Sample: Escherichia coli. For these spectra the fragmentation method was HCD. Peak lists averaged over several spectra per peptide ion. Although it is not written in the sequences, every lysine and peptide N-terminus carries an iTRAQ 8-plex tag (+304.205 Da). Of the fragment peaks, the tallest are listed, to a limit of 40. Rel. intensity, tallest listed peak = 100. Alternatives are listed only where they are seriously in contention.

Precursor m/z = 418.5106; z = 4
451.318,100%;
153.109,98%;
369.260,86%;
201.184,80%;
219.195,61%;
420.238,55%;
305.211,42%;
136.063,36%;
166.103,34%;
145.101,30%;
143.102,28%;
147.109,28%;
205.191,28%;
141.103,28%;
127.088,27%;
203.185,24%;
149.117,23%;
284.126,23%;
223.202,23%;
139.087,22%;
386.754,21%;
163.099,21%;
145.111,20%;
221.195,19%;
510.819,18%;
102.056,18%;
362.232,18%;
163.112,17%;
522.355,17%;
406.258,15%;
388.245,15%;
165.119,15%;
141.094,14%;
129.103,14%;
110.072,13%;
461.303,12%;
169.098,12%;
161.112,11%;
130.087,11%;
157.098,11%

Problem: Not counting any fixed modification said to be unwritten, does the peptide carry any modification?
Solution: No modifications to list.

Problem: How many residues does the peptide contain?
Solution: 7 residues.

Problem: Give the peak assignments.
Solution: {"102.056": "imm. E", "305.211": "whole tag", "369.260": "b1 2+", "451.318": "y1", "510.819": "b4 2+", "522.355": "y2"}

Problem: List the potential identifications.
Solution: KPADEAK [0.99]